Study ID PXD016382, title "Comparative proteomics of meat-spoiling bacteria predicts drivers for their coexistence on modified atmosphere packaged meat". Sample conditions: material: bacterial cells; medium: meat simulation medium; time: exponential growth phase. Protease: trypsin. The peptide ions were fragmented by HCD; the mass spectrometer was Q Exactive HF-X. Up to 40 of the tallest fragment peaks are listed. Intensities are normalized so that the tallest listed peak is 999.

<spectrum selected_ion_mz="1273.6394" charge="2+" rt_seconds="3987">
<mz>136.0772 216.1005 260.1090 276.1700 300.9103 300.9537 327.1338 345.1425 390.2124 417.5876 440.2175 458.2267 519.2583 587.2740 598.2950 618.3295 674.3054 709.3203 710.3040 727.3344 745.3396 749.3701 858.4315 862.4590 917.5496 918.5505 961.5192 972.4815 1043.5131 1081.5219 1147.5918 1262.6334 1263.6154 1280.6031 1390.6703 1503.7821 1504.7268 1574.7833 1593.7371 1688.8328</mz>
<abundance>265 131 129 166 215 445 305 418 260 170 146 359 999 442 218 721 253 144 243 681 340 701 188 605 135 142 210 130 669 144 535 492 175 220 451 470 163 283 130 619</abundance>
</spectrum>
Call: [Carbamidomethyl]-GTELESAINALQDGEVLMVENTR (prob. 75%)
Precursor neutral mass: 2545.264 Da
Ion assignments:
| m/z | ion |
|---|---|
| 276.1700 | y(2) |
| 390.2124 | y(3) |
| 519.2583 | y(4) |
| 618.3295 | y(5) |
| 749.3701 | y(6) |
| 862.4590 | y(7) |
| 961.5192 | y(8) |
| 1147.5918 | y(10) |
| 1262.6334 | y(11) |
| 1390.6703 | y(12) |
| 1503.7821 | y(13) |
| 1574.7833 | y(14) |
| 1688.8328 | y(15) |
| 216.1005 | b(2) |
| 345.1425 | b(3) |
| 458.2267 | b(4) |
| 587.2740 | b(5) |
| 674.3054 | b(6) |
| 745.3396 | b(7) |
| 858.4315 | b(8) |
| 972.4815 | b(9) |
| 1043.5131 | b(10) |
| 327.1338 | b(3)-H2O |
| 440.2175 | b(4)-H2O |
| 727.3344 | b(7)-H2O |